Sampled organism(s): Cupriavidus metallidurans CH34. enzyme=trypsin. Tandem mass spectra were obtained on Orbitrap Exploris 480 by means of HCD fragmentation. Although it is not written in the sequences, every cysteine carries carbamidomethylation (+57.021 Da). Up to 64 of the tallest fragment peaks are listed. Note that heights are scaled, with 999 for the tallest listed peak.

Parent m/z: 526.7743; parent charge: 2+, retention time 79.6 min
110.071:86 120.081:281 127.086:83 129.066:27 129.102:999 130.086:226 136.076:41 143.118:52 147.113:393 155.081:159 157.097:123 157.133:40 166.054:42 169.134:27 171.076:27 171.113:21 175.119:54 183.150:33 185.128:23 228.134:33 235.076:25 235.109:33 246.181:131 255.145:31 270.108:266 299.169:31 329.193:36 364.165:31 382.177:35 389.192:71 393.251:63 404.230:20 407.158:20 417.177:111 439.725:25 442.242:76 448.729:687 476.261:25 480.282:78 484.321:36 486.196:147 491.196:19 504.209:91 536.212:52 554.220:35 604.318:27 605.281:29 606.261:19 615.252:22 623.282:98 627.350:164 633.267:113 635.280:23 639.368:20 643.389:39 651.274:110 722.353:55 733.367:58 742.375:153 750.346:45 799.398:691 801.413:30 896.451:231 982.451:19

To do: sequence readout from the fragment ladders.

A neutral mass of 1051.534 Da follows from the precursor at m/z 526.7743 with charge 2+.

Here is the y series, read from the C-terminus and starting from water plus a proton (19.018):
y1 147.113: +128.095 = K
y2 246.181: +99.068 = V
y3 393.251: +147.070 = F
y4 480.282: +87.031 = S
y5 627.350: +147.068 = F
y6 742.375: +115.025 = D
y7 799.398: +57.023 = G
y8 896.451: +97.053 = P
The whole peptide (MH+) lies 156.09 above the last y ion, matching a gap that fits R, or G + V (order open)

That gives [156.09]PGDFSFVK; these steps do not settle the rest.

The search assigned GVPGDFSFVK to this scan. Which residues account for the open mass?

156.09 = GV (calculated 156.090)
Peptide mass: 1051.534 Da (calculated).

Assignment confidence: 0.99
Ions assigned: 147.113 y1, 246.181 y2, 393.251 y3, 480.282 y4, 627.350 y5, 742.375 y6, 799.398 y7, 896.451 y8, 448.729 y8²⁺, 157.097 b2, 130.086 y1-NH3, 439.725 y8-H2O²⁺, 129.102 a2, 127.086 internal-PG-CO, 155.081 internal-PG, 235.109 internal-FS, 270.108 internal-PGD, 364.165 internal-FSF-H2O, 382.177 internal-FSF, 407.158 internal-GDFS, 417.177 internal-PGDF, 504.209 internal-PGDFS, 651.274 internal-PGDFSF, 120.081 Imm-F